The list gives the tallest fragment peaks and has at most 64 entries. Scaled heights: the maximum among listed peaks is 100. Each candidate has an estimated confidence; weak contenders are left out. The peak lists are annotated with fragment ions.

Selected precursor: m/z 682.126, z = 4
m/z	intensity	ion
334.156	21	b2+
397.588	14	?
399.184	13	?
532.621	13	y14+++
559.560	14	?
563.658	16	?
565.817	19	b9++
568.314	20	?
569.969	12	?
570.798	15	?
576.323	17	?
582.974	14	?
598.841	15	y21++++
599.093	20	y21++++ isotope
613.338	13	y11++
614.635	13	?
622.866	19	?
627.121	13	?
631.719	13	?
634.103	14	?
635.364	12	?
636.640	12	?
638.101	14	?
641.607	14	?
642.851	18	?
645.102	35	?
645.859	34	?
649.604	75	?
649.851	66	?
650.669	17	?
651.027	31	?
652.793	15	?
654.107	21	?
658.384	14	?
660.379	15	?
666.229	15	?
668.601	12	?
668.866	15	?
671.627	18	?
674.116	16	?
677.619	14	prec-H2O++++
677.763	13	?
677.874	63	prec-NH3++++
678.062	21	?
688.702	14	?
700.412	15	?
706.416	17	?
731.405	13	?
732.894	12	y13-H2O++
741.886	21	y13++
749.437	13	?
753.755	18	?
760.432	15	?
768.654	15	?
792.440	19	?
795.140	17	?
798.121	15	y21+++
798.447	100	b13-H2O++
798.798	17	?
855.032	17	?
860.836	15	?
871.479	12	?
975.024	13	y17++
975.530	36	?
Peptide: FWTKTLPQKIQELKGSQDKHAEL 60%
Neutral mass: 2724.475 Da

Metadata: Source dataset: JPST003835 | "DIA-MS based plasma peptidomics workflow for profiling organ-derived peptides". Sample organism: Mus musculus. The study builds a DIA-MS peptidomics workflow for mouse plasma, using organ-derived peptides to make empirical spectral libraries. Peptide extracts from plasma and eleven organs were acquired by DDA and DIA, used to build libraries, and then applied to plasma DIA data. These peptides were analyzed without prior protease digestion. Mass spectrometer: timsTOF HT.